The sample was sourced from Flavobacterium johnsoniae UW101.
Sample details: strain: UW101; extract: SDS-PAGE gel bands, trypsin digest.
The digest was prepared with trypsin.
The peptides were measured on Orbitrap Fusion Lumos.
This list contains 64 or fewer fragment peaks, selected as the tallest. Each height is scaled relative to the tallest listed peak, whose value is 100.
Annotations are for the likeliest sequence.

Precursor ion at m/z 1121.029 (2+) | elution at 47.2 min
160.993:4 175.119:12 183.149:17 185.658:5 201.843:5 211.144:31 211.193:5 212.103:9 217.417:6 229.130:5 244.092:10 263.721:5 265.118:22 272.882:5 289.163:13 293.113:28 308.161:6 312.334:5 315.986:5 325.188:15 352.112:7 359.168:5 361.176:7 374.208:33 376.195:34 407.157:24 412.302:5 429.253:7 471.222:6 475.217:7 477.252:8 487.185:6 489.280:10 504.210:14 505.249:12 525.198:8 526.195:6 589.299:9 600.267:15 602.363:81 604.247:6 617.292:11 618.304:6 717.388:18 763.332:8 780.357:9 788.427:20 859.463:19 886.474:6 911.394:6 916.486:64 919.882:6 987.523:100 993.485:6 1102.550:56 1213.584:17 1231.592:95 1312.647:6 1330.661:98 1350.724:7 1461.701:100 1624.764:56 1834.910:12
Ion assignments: y1 (175.12) | y3 (289.16) | y4 (376.20) | y5 (489.28) | y6 (602.36) | y7 (717.39) | y8 (788.43) | y9 (859.46) | y10 (916.49) | y11 (987.52) | y12 (1102.55) | y13 (1231.59) | y14 (1330.66) | y15 (1461.70) | y16 (1624.76) | y18 (1834.91) | b2 (293.11) | b3 (407.16) | b4 (504.21) | b5 (617.29) | b6 (780.36) | b7 (911.39) | y4-NH3 (359.17) | y13-H2O (1213.58) | y14-H2O (1312.65) | b4-NH3 (487.19) | b5-NH3 (600.27) | b6-NH3 (763.33) | a2 (265.12) | a5 (589.30) | internal PL-CO (183.15) | internal PL (211.14) | internal NP (212.10) | internal EN (244.09) | internal NPL (325.19) | internal PLY (374.21) | internal PLYM (505.25)
Candidate: YENPLYMVEDAGAADLISGGR
Probability correct: 99%
Other contenders: -
Chemical formula: C97H149N25O34S
Explained intensity: 88%
Backbone bonds with an ion: 18 of 20
Protein: Luciferase family protein (Fjoh_3196, A5FF09)
Location: 84-104
Observed mass: 2240.043 Da
Residues whose order the peaks leave open: Y1-E2